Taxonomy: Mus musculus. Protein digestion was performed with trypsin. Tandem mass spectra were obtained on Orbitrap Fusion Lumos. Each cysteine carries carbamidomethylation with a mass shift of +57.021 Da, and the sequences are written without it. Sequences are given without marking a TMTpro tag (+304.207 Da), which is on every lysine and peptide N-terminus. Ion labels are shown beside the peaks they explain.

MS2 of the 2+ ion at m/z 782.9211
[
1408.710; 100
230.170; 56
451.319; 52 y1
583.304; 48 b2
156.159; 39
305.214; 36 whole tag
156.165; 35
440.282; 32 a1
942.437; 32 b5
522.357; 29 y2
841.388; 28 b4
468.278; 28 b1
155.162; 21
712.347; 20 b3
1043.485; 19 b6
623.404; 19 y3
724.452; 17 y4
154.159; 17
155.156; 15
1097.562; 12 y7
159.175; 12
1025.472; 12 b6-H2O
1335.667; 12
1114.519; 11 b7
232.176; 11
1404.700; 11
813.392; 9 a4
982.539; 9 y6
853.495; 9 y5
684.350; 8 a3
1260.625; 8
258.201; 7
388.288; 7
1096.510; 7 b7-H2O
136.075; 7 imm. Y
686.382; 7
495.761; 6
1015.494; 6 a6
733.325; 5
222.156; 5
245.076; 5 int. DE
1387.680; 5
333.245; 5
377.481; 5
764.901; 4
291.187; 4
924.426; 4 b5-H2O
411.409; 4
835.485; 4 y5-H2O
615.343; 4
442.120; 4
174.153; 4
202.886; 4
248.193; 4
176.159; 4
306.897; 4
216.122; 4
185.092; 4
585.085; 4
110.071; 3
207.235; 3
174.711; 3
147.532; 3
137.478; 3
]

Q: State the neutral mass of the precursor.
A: Using (m/z − 1.00728) × 2, the mass is 1563.828 Da.

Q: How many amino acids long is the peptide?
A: A total of 8 residues.

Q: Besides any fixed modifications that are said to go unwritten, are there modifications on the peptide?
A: No, there is none to report.

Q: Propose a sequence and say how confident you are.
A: YDEETTAK
Certainty: very strong